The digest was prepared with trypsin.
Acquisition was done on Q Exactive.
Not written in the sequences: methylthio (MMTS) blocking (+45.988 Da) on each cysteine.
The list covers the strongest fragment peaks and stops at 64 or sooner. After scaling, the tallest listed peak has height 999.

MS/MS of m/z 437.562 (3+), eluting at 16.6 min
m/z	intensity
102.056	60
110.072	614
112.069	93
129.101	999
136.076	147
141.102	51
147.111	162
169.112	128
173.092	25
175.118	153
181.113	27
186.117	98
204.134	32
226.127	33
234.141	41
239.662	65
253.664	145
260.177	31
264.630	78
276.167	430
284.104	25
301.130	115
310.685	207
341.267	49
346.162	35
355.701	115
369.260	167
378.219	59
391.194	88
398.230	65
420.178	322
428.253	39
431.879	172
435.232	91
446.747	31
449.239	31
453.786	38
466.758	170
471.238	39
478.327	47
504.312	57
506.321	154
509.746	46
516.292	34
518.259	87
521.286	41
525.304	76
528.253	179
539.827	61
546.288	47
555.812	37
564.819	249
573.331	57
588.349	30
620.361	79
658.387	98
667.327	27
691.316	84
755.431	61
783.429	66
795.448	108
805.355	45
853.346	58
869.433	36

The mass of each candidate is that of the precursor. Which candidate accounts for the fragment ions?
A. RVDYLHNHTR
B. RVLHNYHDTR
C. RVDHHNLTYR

B, RVLHNYHDTR. The b and y ions that match come to 4 for A, 15 for B and 2 for C.

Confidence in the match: very high
What each peak is: 110.072 (imm(H)) | 136.076 (imm(Y)) | 175.118 (y1) | 253.664 (b4^2) | 264.630 (y4^2) | 276.167 (y2) | 301.130 (YH internal) | 310.685 (b5^2) | 341.267 (a3) | 346.162 (y5^2) | 369.260 (b3) | 391.194 (y3) | 478.327 (a4) | 506.321 (b4) | 509.746 (b8-17^2) | 518.259 (b8^2) | 528.253 (y4) | 620.361 (b5) | 691.316 (y5) | 755.431 (a6) | 783.429 (b6) | 805.355 (y6)